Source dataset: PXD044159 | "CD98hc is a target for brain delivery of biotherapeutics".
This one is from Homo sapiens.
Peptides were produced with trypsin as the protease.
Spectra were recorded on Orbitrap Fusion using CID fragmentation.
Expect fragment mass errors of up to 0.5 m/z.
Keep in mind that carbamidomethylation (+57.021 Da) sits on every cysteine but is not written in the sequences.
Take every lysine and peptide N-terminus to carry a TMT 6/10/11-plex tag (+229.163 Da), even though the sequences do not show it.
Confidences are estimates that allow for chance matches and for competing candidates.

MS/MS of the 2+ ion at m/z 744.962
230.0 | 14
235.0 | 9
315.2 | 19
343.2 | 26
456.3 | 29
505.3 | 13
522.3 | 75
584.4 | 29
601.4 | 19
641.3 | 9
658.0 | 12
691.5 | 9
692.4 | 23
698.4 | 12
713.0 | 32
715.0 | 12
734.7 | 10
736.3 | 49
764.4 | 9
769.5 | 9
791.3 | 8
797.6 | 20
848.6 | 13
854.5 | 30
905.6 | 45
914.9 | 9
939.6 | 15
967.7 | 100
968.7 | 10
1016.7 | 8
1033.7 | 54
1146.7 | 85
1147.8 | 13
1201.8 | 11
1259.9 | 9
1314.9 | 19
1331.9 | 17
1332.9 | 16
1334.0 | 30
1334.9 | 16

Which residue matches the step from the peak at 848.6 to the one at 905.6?
For a gap of 57.0, the match is glycine (G), with residue mass 57.0.

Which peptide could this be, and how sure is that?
{"ILQGGVGIPHIR": "99%"}

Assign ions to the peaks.
522.3: y(4)
692.4: y(6)
791.3: y(7)
848.6: y(8)
905.6: y(9)
1033.7: y(10)
1146.7: y(11)
343.2: b(1)
456.3: b(2)
584.4: b(3)
641.3: b(4)
698.4: b(5)
797.6: b(6)
854.5: b(7)
967.7: b(8)
1201.8: b(10)
601.4: b(10)++
1314.9: b(11)
658.0: b(11)++
505.3: y(4)-NH3
1016.7: y(10)-NH3
315.2: a(1)
769.5: a(6)
939.6: a(8)
736.3: prec-H2O++
968.7: b(8) M+1
1147.8: y(11) M+1